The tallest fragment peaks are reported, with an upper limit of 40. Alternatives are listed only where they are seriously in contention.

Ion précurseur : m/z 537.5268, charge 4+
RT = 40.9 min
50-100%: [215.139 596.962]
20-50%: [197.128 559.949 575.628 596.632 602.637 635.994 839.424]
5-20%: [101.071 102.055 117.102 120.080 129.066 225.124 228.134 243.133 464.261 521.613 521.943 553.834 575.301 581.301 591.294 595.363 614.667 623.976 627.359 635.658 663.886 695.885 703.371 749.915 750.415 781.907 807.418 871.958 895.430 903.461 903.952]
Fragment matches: 553.834 [y9^2]; 627.359 [y10^2]; 695.885 [y11^2]; 464.261 [y11^3]; 781.907 [y13^2]; 521.613 [y13^3]; 839.424 [y14^2]; 559.949 [y14^3]; 903.461 [y15^2]; 602.637 [y15^3]; 635.658 [y16^3]; 243.133 [b2]; 575.628 [b15^3]; 663.886 [y11-CH4SO^2]; 749.915 [y13-CH4SO^2]; 807.418 [y14-CH4SO^2]; 225.124 [b2-H2O]; 102.055 [a1]; 215.139 [a2]; 228.134 [int(VQ)]; 101.071 [Q immonium]; 120.080 [F immonium]; 521.943 [y13^3 isotope]; 635.994 [y16^3 isotope]; 750.415 [y13-CH4SO^2 isotope]
Sequence: EIVQDGDHM[Oxidation]IIRTLSTFR
Conf.: highly likely
Alternatives: -
Mods: oxidation on M9 | Elemental formula: C92H151N27O30S | Theoretical neutral mass: 2146.0841 Da | Precursor mass error: -2.8 ppm | Observed mass: 2146.078 Da | Order taken from the database: E1-I2, G6-D7, I10-S15, T16-R18

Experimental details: Sampled organism(s): Homo sapiens. Proteolytic enzyme: trypsin. Frag. method: HCD.